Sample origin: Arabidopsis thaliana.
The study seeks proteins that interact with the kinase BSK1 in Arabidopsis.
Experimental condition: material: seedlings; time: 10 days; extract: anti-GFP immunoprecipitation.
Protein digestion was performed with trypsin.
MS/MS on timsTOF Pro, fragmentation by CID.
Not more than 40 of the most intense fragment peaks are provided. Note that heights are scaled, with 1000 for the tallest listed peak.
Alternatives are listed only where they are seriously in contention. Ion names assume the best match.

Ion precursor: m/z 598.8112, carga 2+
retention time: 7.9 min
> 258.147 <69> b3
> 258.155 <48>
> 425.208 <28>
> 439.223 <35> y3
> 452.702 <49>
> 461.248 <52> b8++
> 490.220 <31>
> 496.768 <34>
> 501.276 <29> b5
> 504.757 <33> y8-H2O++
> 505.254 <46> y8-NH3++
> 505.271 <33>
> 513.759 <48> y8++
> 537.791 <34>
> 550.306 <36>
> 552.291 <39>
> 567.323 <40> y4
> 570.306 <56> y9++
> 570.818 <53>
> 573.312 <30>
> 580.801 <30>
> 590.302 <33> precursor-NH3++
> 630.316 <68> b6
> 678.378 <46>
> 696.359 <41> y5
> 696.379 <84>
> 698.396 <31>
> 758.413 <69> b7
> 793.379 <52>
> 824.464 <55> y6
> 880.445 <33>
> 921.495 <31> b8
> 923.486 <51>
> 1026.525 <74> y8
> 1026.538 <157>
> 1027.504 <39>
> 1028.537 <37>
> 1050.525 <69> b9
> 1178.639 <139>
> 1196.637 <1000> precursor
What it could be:
- GLSDKEKYEK (prob. 0.99)
PTMs: none; Elemental formula: C52H85N13O19; Order not shown by the fragments: none